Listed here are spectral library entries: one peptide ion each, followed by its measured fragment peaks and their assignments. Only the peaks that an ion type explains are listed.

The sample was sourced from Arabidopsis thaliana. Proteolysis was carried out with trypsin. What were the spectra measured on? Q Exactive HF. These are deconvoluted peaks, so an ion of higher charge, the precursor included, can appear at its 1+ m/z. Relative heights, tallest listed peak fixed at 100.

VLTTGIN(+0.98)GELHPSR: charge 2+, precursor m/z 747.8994
mz[110.071]=2 [H immonium]
mz[143.118]=3 [int(GI-CO)]
mz[157.097]=2 [int(PS-CO)]
mz[159.076]=1 [int(TG)]
mz[171.113]=2 [int(GI)]
mz[175.106]=2 [int(TT-CO)]
mz[175.119]=3 [y1]
mz[185.092]=6 [int(PS)]
mz[185.165]=35 [a2]
mz[187.144]=1 [int(LT-CO)]
mz[203.103]=4 [int(TT)]
mz[213.160]=34 [b2]
mz[215.139]=4 [int(LT)]
mz[229.118]=1 [int(IN(+0.98))]
mz[242.113]=6 [int(TTG-H2O)]
mz[260.124]=7 [int(TTG)]
mz[262.151]=2 [y2]
mz[272.160]=3 [int(TGI)]
mz[296.197]=6 [b3-H2O]
mz[314.207]=11 [b3]
mz[341.190]=2 [y3-H2O]
mz[359.203]=64 [y3]
mz[373.208]=8 [int(LTTG)]
mz[387.188]=1 [int(TGIN(+0.98))]
mz[397.244]=8 [b4-H2O]
mz[444.280]=4 [a5]
mz[454.266]=9 [b5-H2O]
mz[472.276]=11 [b5]
mz[496.262]=17 [y4]
mz[557.367]=3 [a6]
mz[567.353]=4 [b6-H2O]
mz[582.292]=3 [y11-H2O^2+]
mz[585.365]=3 [b6]
mz[609.348]=10 [y5]
mz[795.411]=32 [y7]
mz[886.459]=1 [b9]
mz[892.425]=2 [y8-H2O]
mz[893.417]=4 [y8-NH3]
mz[910.438]=100 [y8]
mz[1023.522]=26 [y9]
mz[1080.544]=53 [y10]
mz[1108.598]=3 [a11]
mz[1118.592]=2 [b11-H2O]
mz[1136.594]=12 [b11]
mz[1163.589]=1 [y11-H2O]
mz[1181.590]=50 [y11]
mz[1264.628]=13 [y12-H2O]
mz[1282.638]=75 [y12]
mz[1377.717]=3 [y13-H2O]
mz[1395.722]=10 [y13]
Confidence in the match: confident, 99%